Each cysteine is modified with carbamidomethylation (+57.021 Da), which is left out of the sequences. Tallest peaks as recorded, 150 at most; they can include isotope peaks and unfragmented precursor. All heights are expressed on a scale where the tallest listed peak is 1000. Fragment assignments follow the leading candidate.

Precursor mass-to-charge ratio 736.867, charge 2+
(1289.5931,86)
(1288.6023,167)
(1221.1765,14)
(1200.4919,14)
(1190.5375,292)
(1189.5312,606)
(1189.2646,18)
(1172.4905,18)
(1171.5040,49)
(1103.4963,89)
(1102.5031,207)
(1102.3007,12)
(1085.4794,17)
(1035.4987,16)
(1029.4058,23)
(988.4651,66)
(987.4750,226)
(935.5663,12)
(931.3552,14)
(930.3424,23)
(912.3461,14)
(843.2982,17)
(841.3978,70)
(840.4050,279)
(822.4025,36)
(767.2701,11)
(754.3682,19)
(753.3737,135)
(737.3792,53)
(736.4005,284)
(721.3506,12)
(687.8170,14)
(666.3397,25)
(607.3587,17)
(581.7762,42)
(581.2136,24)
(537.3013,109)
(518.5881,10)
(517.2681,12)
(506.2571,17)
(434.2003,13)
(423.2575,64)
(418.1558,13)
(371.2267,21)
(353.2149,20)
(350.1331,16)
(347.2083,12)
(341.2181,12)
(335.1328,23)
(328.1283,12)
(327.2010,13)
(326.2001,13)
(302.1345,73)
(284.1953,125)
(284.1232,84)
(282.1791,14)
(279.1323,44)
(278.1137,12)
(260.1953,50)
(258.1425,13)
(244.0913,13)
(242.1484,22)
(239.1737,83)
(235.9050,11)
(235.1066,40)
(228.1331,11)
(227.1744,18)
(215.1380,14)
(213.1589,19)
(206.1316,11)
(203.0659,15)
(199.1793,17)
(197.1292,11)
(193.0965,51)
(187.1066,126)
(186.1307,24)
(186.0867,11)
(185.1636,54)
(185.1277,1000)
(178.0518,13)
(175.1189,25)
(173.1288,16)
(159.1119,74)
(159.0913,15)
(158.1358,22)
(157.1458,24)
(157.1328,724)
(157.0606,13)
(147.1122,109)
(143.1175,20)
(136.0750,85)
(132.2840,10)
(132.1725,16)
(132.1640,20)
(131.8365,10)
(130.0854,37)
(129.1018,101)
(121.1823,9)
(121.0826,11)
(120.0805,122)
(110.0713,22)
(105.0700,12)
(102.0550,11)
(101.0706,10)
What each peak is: 185.13: b2; 157.13: a2; 1189.53: y10; 1190.54: y10 isotope; 840.41: y7; 987.48: y8; 1102.50: y9; 1288.60: y11; 753.37: y6; 187.11: VS internal; 284.20: b3; 120.08: immonium F; 537.30: y4; 147.11: y1; 129.10: y1-18; 136.08: immonium Y; 284.12: VSD-18 internal; 159.11: VS-28 internal; 302.13: VSD internal; 423.26: y3; 185.16: LV-28 internal; 260.20: y2; 235.11: FS internal; 130.09: y1-17; 822.40: y7-18; 666.34: y5; 186.13: b2 isotope; 158.14: a2 isotope; 371.23: b4; 353.21: b4-18; 213.16: LV internal; 1085.48: y9-17; 350.13: SDF internal; 203.07: SD internal; 418.16: SSEN internal; 244.09: EN internal; 278.11: NY internal; 121.08: immonium F isotope; 102.06: immonium E
Call: ALVSDFSSENYLK
Probability correct: 99%
Chemical formula: C66H101N15O23
Calculated monoisotopic mass: 1471.7195 Da
Bonds covered: 11 of 12
Source protein: Uncharacterized protein (DDB_G0267496, Q55GV6)
Protein's organism: Dictyostelium discoideum

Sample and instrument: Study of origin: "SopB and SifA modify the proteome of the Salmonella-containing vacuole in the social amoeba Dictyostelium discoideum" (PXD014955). Organisms in this study: Dictyostelium discoideum and Salmonella enterica subsp. enterica serovar Typhimurium str. 14028S. Recorded for this sample: fraction: gel slice 2. The digestion used trypsin. Instrument: Q Exactive; fragmentation: HCD.